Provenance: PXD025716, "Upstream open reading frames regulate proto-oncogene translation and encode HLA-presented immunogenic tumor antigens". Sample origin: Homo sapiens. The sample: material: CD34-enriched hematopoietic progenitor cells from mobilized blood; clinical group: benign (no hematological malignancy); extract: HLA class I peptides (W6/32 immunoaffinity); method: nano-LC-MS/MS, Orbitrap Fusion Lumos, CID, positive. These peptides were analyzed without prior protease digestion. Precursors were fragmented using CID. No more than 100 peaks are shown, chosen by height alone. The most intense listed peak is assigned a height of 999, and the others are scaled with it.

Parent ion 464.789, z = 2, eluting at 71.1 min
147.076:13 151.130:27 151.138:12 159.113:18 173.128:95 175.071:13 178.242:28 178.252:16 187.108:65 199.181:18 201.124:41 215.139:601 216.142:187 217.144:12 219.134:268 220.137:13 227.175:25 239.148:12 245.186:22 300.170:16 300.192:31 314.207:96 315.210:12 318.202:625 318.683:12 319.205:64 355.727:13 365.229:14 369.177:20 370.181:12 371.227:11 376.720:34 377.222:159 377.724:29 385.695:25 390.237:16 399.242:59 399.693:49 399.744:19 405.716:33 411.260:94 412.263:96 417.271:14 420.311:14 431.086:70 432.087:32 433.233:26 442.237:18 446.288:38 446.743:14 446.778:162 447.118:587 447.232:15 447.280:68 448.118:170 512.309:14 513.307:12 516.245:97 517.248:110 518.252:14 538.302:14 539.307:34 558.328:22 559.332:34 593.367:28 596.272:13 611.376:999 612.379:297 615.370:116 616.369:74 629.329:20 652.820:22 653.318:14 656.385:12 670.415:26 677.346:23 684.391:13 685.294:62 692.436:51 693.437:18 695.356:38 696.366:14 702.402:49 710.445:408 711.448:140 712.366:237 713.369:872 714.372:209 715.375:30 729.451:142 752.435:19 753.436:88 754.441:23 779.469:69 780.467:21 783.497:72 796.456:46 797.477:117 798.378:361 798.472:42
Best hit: ILSPTVVSI (99%)
Calculated monoisotopic mass: 927.5641 Da
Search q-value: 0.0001
Taxon: Homo sapiens
Identified fragments: 199.181 a(2), 201.124 y(2)-H2O, 219.134 y(2), 220.137 y(2) 13C, 227.175 b(2), 300.192 y(3)-H2O, 314.207 b(3), 315.210 b(3) 13C, 318.202 y(3), 319.205 y(3) 13C, 411.260 b(4), 417.271 y(4), 512.309 b(5), 593.367 b(6)-H2O, 611.376 b(6), 612.379 b(6) 13C, 615.370 y(6), 616.369 y(6) 13C, 684.391 y(7)-H2O, 692.436 b(7)-H2O, 693.437 b(7)-H2O 13C, 702.402 y(7), 710.445 b(7), 711.448 b(7) 13C, 779.469 b(8)-H2O, 780.467 b(8)-H2O 13C, 797.477 b(8)
Likely interfering peptide: SSPPFPVPV, 2+, precursor 463.75. Ions: 175.071 b(2), 215.139 y(2), 369.177 b(4), 516.245 b(5), 558.328 y(5), 712.366 b(7), 752.435 y(7)